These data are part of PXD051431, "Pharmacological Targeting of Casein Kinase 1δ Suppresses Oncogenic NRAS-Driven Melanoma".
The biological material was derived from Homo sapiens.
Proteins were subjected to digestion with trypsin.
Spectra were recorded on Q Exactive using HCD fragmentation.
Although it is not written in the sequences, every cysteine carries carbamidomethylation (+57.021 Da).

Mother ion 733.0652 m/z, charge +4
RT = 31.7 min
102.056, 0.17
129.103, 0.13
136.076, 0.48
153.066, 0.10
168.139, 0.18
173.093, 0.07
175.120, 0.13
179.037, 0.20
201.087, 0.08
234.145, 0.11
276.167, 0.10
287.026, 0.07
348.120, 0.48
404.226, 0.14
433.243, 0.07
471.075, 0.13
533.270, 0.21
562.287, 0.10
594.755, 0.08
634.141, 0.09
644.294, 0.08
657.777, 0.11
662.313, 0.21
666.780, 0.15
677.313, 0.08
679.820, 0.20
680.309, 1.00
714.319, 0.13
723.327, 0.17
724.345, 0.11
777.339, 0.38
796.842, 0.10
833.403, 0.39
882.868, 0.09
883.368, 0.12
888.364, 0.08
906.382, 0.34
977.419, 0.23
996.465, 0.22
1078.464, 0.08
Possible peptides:
1) KREEEEEEEGSIM[+15.9949]N[+0.9840]GSTAEDEEQTR (95%)
Formula: C113H181N33O56S
Intensity explained: 41%
Bond coverage: 14 of 24
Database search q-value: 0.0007
Protein match: Nexilin (NEXN, Q0ZGT2)
Organism: Homo sapiens
Precursor neutral mass: 2928.232 Da
Residues whose order the peaks leave open: K1-E9, G10-S11, N14-G15
Interpreted peaks:
102.056, 0.17 [immonium E]
129.103, 0.13 [unknown]
136.076, 0.48 [unknown]
153.066, 0.10 [unknown]
168.139, 0.18 [unknown]
173.093, 0.07 [unknown]
175.120, 0.13 [y(1)]
179.037, 0.20 [unknown]
201.087, 0.08 [unknown]
234.145, 0.11 [unknown]
276.167, 0.10 [y(2)]
287.026, 0.07 [unknown]
348.120, 0.48 [unknown]
404.226, 0.14 [y(3)]
433.243, 0.07 [unknown]
471.075, 0.13 [unknown]
533.270, 0.21 [y(4)]
562.287, 0.10 [unknown]
594.755, 0.08 [b(9)++]
634.141, 0.09 [unknown]
644.294, 0.08 [unknown]
657.777, 0.11 [b(11)-H2O++]
662.313, 0.21 [y(5)]
666.780, 0.15 [b(11)++]
677.313, 0.08 [unknown]
679.820, 0.20 [unknown]
680.309, 1.00 [unknown]
714.319, 0.13 [b(12)-H2O++]
723.327, 0.17 [b(12)++]
724.345, 0.11 [unknown]
777.339, 0.38 [y(6)]
796.842, 0.10 [b(13)++]
833.403, 0.39 [unknown]
882.868, 0.09 [b(15)++]
883.368, 0.12 [b(15)++ 13C]
888.364, 0.08 [y(7)-H2O]
906.382, 0.34 [y(7)]
977.419, 0.23 [y(8)]
996.465, 0.22 [unknown]
1078.464, 0.08 [y(9)]